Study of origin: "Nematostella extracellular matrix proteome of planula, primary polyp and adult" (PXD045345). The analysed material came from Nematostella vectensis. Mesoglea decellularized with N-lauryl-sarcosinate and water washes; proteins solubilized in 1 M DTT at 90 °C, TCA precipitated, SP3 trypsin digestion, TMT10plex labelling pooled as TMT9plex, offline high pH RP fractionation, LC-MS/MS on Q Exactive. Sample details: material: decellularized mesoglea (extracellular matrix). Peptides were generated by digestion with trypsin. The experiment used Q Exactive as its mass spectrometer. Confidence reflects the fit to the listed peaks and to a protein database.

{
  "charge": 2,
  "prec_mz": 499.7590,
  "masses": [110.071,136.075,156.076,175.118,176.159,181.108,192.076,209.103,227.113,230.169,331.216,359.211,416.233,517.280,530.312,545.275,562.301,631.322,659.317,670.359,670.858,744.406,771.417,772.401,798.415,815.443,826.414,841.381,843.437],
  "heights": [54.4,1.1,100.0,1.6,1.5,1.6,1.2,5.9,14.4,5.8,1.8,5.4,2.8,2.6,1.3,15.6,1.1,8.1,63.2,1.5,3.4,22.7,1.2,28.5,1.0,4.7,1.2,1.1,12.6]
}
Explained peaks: 156.076 y1 +H, 227.113 y2 +A, 359.211 b1 +[TMT6plex]-E, 416.233 b2 +G, 545.275 b3 +E, 659.317 b4 +N, 772.401 b5 +L, 843.437 b6 +A, 209.103 y2-H2O, 826.414 b6-NH3, 331.216 a1, 517.280 a3, 631.322 a4, 744.406 a5, 815.443 a6, 110.071 Imm-H, 230.169 whole tag
Interpretation: [TMT6plex]-EGENLAH
ID confidence: very high
Other candidates: none
Mods: a TMT 6/10/11-plex tag on the N-terminus | Calculated mass: 997.5032 Da | Matched intensity: 95% | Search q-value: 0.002 | From protein: SCP domain-containing protein (NEMVEDRAFT_v1g243143, A7S659) | Organism: Nematostella vectensis | Precursor neutral mass: 997.503 Da | Cleavage: one end was not made by the enzyme